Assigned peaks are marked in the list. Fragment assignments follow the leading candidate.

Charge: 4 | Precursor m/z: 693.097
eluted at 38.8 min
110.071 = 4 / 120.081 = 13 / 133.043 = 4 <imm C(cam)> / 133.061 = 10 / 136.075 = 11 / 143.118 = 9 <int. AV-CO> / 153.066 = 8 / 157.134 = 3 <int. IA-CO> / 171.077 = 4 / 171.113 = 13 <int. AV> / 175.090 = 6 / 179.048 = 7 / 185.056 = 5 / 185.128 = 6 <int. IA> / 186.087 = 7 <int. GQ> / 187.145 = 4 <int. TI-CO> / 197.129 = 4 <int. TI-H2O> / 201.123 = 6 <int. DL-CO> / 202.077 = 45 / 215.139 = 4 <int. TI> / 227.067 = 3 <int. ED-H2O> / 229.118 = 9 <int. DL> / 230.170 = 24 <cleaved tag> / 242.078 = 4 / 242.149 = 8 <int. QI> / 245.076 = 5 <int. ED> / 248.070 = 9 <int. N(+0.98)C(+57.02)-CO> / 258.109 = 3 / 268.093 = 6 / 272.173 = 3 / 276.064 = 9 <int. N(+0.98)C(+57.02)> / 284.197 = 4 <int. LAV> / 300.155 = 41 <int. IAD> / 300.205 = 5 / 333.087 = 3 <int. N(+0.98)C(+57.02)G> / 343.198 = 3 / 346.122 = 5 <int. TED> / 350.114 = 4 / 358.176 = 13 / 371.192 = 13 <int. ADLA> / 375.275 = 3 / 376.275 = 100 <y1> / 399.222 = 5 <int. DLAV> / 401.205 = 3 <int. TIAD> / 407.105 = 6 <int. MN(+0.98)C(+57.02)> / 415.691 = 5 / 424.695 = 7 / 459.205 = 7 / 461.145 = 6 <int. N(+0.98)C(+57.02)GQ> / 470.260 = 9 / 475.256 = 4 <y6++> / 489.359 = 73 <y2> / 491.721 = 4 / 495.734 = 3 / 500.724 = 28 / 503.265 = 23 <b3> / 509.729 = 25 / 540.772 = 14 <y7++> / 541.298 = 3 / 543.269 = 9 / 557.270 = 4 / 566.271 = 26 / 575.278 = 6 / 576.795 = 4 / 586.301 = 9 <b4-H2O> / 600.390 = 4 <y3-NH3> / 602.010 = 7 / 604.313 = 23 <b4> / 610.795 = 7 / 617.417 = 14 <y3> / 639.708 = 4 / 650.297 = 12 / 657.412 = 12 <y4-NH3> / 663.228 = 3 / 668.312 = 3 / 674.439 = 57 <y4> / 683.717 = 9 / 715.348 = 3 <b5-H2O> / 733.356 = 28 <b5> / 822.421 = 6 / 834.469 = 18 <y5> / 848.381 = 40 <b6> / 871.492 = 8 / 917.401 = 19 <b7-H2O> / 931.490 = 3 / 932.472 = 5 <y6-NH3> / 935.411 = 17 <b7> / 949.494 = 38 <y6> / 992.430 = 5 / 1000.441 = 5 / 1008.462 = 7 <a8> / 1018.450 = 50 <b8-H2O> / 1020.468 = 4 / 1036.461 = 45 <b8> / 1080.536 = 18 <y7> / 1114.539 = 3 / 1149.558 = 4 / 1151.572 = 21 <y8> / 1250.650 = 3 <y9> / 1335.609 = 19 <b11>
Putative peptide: (+229.16)-SGETEDSTIADLAVAMN(+0.98)C(+57.02)GQIK(+229.16)
Estimated confidence: high, 99%
PTMs: a TMT 6/10/11-plex tag on the N-terminus, deamidation on N17, carbamidomethylation on C18 and a TMT 6/10/11-plex tag on K22; Formula: C109[13C]8H195N27[15N]2O43S2; Calculated mass: 2768.3614 Da; Share of listed intensity explained: 70%; Bond coverage: 16 of 21; Observed mass: 2768.359 Da

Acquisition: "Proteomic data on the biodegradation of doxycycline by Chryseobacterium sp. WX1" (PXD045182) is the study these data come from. The sample analysed here came from Chryseobacterium sp. P567. Experimental condition: strain: WX1; material: cells; time: 24 h; medium: doxycycline degradation medium. The sample was digested using trypsin. Fragment spectra were generated by HCD and measured on Orbitrap Exploris 480.